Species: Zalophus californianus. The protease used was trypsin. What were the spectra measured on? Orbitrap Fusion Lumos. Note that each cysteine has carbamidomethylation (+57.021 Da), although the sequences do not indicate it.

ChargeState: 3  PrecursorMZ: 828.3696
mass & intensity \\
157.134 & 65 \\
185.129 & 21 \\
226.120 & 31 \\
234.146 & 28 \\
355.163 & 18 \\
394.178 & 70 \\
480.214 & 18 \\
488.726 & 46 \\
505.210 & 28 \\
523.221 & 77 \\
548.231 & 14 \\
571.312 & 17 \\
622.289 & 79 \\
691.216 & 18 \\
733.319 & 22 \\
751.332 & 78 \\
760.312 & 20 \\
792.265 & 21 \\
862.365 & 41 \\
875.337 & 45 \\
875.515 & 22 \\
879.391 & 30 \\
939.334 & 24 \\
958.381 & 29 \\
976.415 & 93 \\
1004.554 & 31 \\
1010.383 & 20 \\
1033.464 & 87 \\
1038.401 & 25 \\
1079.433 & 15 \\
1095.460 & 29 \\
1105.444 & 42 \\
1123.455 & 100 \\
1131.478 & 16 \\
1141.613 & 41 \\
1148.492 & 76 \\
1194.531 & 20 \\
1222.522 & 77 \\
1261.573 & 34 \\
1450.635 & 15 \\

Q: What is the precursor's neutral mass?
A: In daltons, 2482.087, from (m/z − 1.00728) × 3.

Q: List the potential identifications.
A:
#1 AIYDCHDTFVLDGPQEVECSK, 99%

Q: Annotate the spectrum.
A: 1123.455 [b9] | 1033.464 [y9] | 622.289 [y5] | 751.332 [y6] | 1222.522 [b10] | 523.221 [y4] | 1148.492 [y10] | 394.178 [y3] | 157.134 [a2] | 488.726 [y8^2+] | 875.337 [b7] | 1105.444 [b9-H2O] | 862.365 [y7-NH3] | 1261.573 [y11] | 226.120 [int. PQ] | 879.391 [y7] | 1095.460 [a9] | 958.381 [b8-H2O] | 505.210 [y4-H2O] | 234.146 [y2] | 733.319 [y6-H2O] | 185.129 [b2] | 1194.531 [a10] | 760.312 [b6] | 355.163 [int. PQE] | 480.214 [y8-NH3^2+] | 1450.635 [b12]

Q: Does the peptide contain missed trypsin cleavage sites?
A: No, none.

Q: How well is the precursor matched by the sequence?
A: Calculated m/z 828.3666 implies an error of +3.6 ppm.

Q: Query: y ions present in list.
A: y2, y3, y4, y5, y6, y7, y8, y9, y10 and y11.

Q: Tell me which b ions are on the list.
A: b2, b6, b7, b9, b10 and b12.